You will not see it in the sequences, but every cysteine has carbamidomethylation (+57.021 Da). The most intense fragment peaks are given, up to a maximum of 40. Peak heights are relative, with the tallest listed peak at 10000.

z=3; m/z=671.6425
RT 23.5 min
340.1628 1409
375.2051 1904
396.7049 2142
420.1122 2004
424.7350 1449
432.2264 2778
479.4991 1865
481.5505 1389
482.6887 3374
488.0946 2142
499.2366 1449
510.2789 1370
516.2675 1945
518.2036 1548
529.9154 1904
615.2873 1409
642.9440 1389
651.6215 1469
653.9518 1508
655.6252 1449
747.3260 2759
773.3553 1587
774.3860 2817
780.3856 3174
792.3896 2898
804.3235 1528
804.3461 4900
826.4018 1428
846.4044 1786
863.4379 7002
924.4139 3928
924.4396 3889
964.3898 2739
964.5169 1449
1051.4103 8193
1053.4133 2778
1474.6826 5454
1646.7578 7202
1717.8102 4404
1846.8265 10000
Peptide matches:
1. QHQAVLDAVSCGDAEGAER, 90%
Modifications: only the fixed ones
Chemical formula: C80H129N27O32S
Precursor mass error: +1.9 ppm
Species: Caulobacter vibrioides
Observed mass: 2011.906 Da
Order taken from the database: Q1-D7, D13-E15, A17-R19
Annotation: y3 = 375.2051, y4 = 432.2264, y7 = 747.3260, y8 = 804.3461, y9 = 964.3898, y9++ = 482.6887, y10 = 1051.4103, b7 = 792.3896, b7++ = 396.7049, b8 = 863.4379, b7-H2O = 774.3860, b8-NH3 = 846.4044, b10-H2O++ = 516.2675

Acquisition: The sample was prepared from Caulobacter vibrioides NA1000. Sample conditions: strain: NA1000; medium: PYE. Proteolysis: trypsin. The instrument was timsTOF Pro.